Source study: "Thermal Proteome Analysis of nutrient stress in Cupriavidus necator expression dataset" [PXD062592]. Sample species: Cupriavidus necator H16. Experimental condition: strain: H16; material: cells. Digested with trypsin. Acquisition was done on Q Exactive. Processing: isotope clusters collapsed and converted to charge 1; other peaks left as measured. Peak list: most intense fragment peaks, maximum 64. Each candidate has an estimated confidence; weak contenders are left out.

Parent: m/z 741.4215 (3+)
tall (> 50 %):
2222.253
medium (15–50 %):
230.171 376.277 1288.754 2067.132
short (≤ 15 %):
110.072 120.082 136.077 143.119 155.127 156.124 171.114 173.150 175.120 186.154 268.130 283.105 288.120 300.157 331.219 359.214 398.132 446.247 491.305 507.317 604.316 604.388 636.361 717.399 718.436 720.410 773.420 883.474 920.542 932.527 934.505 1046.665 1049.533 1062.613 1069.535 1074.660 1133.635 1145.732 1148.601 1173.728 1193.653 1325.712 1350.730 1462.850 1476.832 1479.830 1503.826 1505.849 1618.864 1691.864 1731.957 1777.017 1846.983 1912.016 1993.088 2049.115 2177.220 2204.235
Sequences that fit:
  [+229.1629]-ESGTIK[+229.1629]VDSENLDK[+229.1629] (high)
Precursor mass error: +0.7 ppm
Source protein: Lon protease (lon, Q0KBK2)
Position in protein: 567-580
Precursor neutral mass: 2221.243 Da
Ion assignments: 376.277: y1+ | 491.305: y2+ | 604.388: y3+ | 718.436: y4+ | 934.505: y6+ | 1049.533: y7+ | 1148.601: y8+ | 1505.849: y9+ | 1777.017: y12+ | 932.527: y13++ | 359.214: b1+ | 446.247: b2+ | 604.316: b4+ | 717.399: b5+ | 1074.660: b6+ | 1173.728: b7+ | 1288.754: b8+ | 1618.864: b11+ | 1731.957: b12+ | 1846.983: b13+ | 331.219: a1+ | 1046.665: a6+ | 1145.732: a7+ | 2222.253: p+ | 230.171: cleaved tag